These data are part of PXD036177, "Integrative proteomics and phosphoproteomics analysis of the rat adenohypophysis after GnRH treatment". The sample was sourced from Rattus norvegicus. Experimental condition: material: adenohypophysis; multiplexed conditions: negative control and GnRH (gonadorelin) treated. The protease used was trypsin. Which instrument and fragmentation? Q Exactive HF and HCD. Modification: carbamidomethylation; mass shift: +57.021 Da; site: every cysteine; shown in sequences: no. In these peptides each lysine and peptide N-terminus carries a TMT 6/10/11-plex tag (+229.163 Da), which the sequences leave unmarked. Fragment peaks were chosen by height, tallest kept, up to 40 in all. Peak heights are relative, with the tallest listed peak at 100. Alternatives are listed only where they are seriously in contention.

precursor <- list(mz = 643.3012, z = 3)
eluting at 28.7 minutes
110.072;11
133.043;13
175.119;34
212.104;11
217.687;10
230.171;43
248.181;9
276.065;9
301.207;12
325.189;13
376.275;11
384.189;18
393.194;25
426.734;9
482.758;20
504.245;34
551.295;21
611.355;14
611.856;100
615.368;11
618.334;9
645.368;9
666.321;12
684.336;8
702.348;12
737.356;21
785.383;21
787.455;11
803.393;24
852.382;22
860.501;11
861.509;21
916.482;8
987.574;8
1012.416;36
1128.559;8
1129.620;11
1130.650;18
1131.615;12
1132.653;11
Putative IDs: {"NCPTTICDADTQFR": 0.99}
Modified residues: only the fixed ones
Calculated mass: 1926.8767 Da
Error: +2.6 ppm
Matched intensity: 43%
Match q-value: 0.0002
Protein match: Sortilin-related receptor (Sorl1, P0DSP1)
Residues: 1111-1124
Neutral mass: 1926.882 Da
Residues the ladder does not order: N1-C2, P3-T4, T11-F13
Fragment assignments: 230.17 cleaved tag; 1012.42 y8; 175.12 y1; 504.25 b2; 803.39 b5; 852.38 y7; 785.38 b5-18; 737.36 y6; 551.30 y4; 133.04 imm C(cam); 702.35 b4; 666.32 y5; 916.48 b6; 684.34 b4-18